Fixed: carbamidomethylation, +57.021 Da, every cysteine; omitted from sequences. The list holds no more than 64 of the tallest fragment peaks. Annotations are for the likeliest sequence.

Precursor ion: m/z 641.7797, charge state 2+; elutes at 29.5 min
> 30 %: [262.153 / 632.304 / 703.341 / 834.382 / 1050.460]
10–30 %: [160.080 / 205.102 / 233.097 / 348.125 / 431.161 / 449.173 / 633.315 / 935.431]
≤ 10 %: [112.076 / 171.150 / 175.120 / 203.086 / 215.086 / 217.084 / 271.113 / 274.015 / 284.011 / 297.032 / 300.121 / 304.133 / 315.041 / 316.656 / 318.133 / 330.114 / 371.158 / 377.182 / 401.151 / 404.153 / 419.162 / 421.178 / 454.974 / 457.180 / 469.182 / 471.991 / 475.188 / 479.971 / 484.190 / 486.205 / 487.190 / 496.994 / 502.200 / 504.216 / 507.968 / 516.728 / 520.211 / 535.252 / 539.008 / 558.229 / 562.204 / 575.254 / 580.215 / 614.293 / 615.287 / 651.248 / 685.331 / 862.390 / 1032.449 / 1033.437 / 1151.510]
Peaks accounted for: 175.120 (y_1), 203.086 (int MA), 205.102 (a_2), 215.086 (b_2-H2O), 217.084 (int TD), 233.097 (b_2), 262.153 (y_2), 300.121 (int TDT-H2O), 304.133 (int TMA), 316.656 (y_6^2+), 318.133 (int TDT), 330.114 (b_3-H2O), 348.125 (b_3), 371.158 (int PSAD), 377.182 (y_3), 419.162 (int DTMA), 421.178 (a_4), 431.161 (b_4-H2O), 449.173 (b_4), 516.728 (y_10-H2O^2+), 535.252 (y_5), 562.204 (b_5-H2O), 580.215 (b_5), 614.293 (y_6-H2O), 632.304 (y_6), 651.248 (b_6), 685.331 (y_7-H2O), 703.341 (y_7), 834.382 (y_8), 935.431 (y_9), 1032.449 (y_10-H2O), 1033.437 (y_10-NH3), 1050.460 (y_10), 1151.510 (y_11)
Likeliest peptide: MTDTMAPSADSR
ID confidence: high
Formula: C49H83N15O21S2 | Monoisotopic mass: 1281.5329 Da | Error: +9.3 ppm | Share of listed intensity explained: 78% | Backbone bonds with an ion: 10 of 11 | Taxon: Homo sapiens | Order not shown by the fragments: S8-A9

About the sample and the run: The sample originates from Homo sapiens. Fragmentation was done with HCD.